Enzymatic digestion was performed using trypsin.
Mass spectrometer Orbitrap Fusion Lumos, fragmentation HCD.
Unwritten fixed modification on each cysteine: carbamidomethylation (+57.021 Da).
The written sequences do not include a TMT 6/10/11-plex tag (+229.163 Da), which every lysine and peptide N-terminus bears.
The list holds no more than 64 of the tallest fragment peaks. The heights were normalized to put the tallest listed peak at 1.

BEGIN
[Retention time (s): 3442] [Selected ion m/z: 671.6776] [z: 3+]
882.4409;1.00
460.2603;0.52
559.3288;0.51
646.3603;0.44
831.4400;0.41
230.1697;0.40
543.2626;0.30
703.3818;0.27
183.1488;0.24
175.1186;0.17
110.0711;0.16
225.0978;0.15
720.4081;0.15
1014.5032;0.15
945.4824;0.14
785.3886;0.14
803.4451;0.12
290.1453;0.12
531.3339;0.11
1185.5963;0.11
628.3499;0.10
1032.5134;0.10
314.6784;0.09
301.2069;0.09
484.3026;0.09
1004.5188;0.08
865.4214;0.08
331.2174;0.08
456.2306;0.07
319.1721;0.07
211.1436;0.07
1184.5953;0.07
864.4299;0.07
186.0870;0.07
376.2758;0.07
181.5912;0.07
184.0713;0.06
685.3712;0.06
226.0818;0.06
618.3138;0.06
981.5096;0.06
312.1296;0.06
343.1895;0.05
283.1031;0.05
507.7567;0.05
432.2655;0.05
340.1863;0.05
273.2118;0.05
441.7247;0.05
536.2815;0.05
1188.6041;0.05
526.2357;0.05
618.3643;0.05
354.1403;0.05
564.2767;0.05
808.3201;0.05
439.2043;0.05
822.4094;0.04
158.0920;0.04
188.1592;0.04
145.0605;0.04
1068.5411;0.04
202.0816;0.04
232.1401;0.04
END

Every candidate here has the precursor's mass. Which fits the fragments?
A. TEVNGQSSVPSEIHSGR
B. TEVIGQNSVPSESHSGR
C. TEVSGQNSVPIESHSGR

Answer C: TEVSGQNSVPIESHSGR.

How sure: 0.99
Identified fragments: y1 (175.1186) | y2 (232.1401) | y3 (319.1721) | y4 (456.2306) | y5 (543.2626) | y7 (785.3886) | y8 (882.4409) | y8++ (441.7247) | y9 (981.5096) | y10 (1068.5411) | b1 (331.2174) | b2 (460.2603) | b3 (559.3288) | b4 (646.3603) | b5 (703.3818) | b6 (831.4400) | b7 (945.4824) | b8 (1032.5134) | y1-NH3 (158.0920) | y4-NH3 (439.2043) | y5-NH3 (526.2357) | y8-H2O (864.4299) | y8-NH3 (865.4214) | b4-H2O (628.3499) | b5-H2O (685.3712) | b8-H2O (1014.5032) | a2 (432.2655) | a3 (531.3339) | a4 (618.3643) | a6 (803.4451) | a8 (1004.5188) | int. SG (145.0605) | int. PI-CO (183.1488) | int. NS-H2O (184.0713) | int. GQ (186.0870) | int. NS (202.0816) | int. PI (211.1436) | int. SH (225.0978) | int. SHS (312.1296) | int. PIE (340.1863) | int. ESH (354.1403) | int. PIESH (564.2767) | immonium H (110.0711) | tag ion (230.1697)